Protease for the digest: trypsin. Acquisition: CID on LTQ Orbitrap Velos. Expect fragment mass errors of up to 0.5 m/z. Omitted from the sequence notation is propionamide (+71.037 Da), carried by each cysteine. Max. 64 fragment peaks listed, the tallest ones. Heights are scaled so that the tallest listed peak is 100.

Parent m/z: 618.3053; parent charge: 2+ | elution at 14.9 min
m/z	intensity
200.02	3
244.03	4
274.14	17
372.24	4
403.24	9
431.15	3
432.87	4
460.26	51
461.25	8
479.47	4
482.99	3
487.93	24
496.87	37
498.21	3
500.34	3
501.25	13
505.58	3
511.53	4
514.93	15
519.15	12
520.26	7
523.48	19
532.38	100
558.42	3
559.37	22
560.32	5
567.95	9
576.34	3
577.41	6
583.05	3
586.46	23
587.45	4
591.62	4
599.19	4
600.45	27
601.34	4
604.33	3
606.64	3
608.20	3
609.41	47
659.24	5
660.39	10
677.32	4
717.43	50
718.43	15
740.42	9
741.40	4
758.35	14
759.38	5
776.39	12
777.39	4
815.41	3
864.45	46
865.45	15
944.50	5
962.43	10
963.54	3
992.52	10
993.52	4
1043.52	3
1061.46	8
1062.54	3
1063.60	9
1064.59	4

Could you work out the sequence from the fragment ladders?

The precursor is at m/z 618.3053, its charge is 2+, and its neutral mass is 1234.596 Da.

We read the y series from the C-terminus, starting from water plus a proton (19.018):
y2 274.14: +255.12 = a gap consistent with R + V
y3 403.24: +129.10 = E
y4 460.26: +57.02 = G
y5 559.37: +99.11 = V
y6 660.39: +101.02 = T
y7 717.43: +57.04 = G
y8 864.45: +147.02 = possibly F, or M(+15.99)
y9 992.52: +128.07 = K/Q
y10 1063.60: +71.08 = A
MH+ minus the last y ion: 172.00 = a gap consistent with A + T, or D + G

We read the b series from the N-terminus, starting from a proton (1.007):
b(n) 244.03: +243.02 = a gap consistent with D + K/Q, or E + N, or G + W, or R + S
b(n) 372.24: +128.21 = K/Q
b(n) 519.15: +146.91 = possibly F, or M(+15.99)
b(n) 576.34: +57.19 = G
b(n) 677.32: +100.98 = T
b(n) 776.39: +99.07 = V
b(n) 962.43: +186.04 = a gap consistent with W, or A + D, or E + G, or S + V
b(n) 1061.46: +99.03 = V
Interval from the last b ion to the full peptide (MH+ less H2O): 156.13 = R

Putting the steps together: [gap 172.00]A(K/Q)[gap 146.91]GTVGEVR. This is not a full sequence.

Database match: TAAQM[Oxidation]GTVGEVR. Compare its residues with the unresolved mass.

Gap 172.00 -> TA (172.085)
Gap 146.91 -> M[Oxidation] (147.035)
Total: 1234.598 Da calculated, 1234.596 Da from the precursor.

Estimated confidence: 99%
Peak identities: b3 (244.03), y2 (274.14), b4 (372.24), y3 (403.24), y8(2+) (432.87), y4 (460.26), y4+i (461.25), y9-H2O(2+) (487.93), y9(2+) (496.87), b5-H2O (501.25), b5 (519.15), y10-H2O(2+) (523.48), y10(2+) (532.38), y5 (559.37), y5+i (560.32), y11(2+) (567.95), b6 (576.34), precursor-H2O(2+) (609.41), b7-H2O (659.24), y6 (660.39), b7 (677.32), y7 (717.43), y7+i (718.43), b8-H2O (758.35), b8 (776.39), b8+i (777.39), b9-H2O (815.41), y8 (864.45), y8+i (865.45), b10-H2O (944.50), b10 (962.43), b10+i (963.54), y9 (992.52), y9+i (993.52), b11-H2O (1043.52), b11 (1061.46), b11+i (1062.54), y10 (1063.60), y10+i (1064.59)